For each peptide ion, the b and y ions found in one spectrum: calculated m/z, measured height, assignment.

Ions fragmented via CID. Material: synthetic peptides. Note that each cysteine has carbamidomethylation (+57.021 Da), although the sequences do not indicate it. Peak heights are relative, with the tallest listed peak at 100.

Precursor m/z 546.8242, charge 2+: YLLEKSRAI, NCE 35
203.139 (1.0) y2
277.155 (45.4) b2
287.687 (5.9) y5 2+
324.192 (0.4) b5 2+
352.208 (6.6) y6 2+
359.240 (6.3) y3
390.239 (12.6) b3
408.751 (100.0) y7 2+
446.272 (76.1) y4
465.293 (34.2) y8 2+
481.277 (26.0) b8 2+
519.281 (13.4) b4
574.367 (61.2) y5
647.376 (2.2) b5
703.410 (63.5) y6
734.408 (2.5) b6
816.494 (70.8) y7
890.509 (1.9) b7
929.578 (1.2) y8
961.547 (0.8) b8

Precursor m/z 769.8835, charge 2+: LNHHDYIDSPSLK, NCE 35
228.134 (0.3) b2
260.197 (3.1) y2
323.674 (0.2) y6 2+
347.229 (11.8) y3
365.193 (10.1) b3
380.216 (0.1) y7 2+
444.282 (11.5) y4
502.252 (8.3) b4
504.730 (0.9) b8 2+
519.261 (0.1) y9 2+
531.314 (62.0) y5
548.246 (1.8) b9 2+
587.791 (17.9) y10 2+
596.773 (1.4) b10 2+
617.279 (12.4) b5
640.289 (4.1) b11 2+
646.341 (10.8) y6
656.320 (100.0) y11 2+
696.831 (9.8) b12 2+
713.341 (8.7) y12 2+
759.425 (8.1) y7
780.342 (6.1) b6
893.426 (9.7) b7
922.488 (22.5) y8
1008.453 (60.4) b8
1037.515 (44.2) y9
1095.485 (11.7) b9
1174.574 (49.7) y10
1192.538 (1.0) b10
1279.570 (1.6) b11
1311.633 (4.4) y11
1392.654 (3.2) b12

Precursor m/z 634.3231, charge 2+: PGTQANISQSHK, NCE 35
256.129 (5.9) b3
284.172 (4.5) y2
371.204 (13.8) y3
384.188 (16.9) b4
407.214 (0.6) y7 2+
442.733 (3.4) y8 2+
455.225 (8.9) b5
499.262 (12.3) y4
506.762 (2.2) y9 2+
557.286 (27.5) y10 2+
561.270 (31.7) b11 2+
569.268 (15.1) b6
585.797 (100.0) y11 2+
586.294 (100.0) y5
682.352 (26.0) b7
699.378 (18.8) y6
769.384 (2.6) b8
813.421 (51.0) y7
884.458 (55.3) y8
897.442 (9.7) b9
984.474 (7.2) b10
1012.517 (12.6) y9
1113.565 (5.1) y10
1121.533 (17.2) b11
1170.586 (5.1) y11

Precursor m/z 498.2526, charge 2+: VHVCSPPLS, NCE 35
219.134 (1.1) y2
237.135 (52.5) b2
292.136 (0.2) b5 2+
316.187 (15.7) y3
336.203 (32.8) b3
340.663 (50.0) b6 2+
389.189 (100.0) b7 2+
413.239 (81.5) y4
445.731 (71.0) b8 2+
448.718 (18.8) y8 2+
583.266 (89.7) b5
660.302 (5.9) y6
680.318 (53.0) b6
759.371 (21.0) y7
777.371 (5.9) b7
890.455 (13.9) b8
896.429 (2.6) y8

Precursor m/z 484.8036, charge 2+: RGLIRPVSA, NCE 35
177.087 (16.8) y2
214.130 (2.1) b2
265.158 (0.2) y5 2+
276.155 (1.4) y3
298.703 (52.8) b5 2+
321.700 (0.1) y6 2+
327.214 (8.6) b3
347.230 (2.0) b6 2+
373.208 (24.0) y4
378.242 (0.7) y7 2+
396.764 (23.3) b7 2+
440.280 (100.0) b8 2+
440.298 (100.0) b4
529.309 (10.6) y5
596.399 (22.3) b5
642.393 (13.7) y6
693.452 (0.4) b6
755.477 (17.3) y7
812.499 (65.7) y8
879.552 (1.1) b8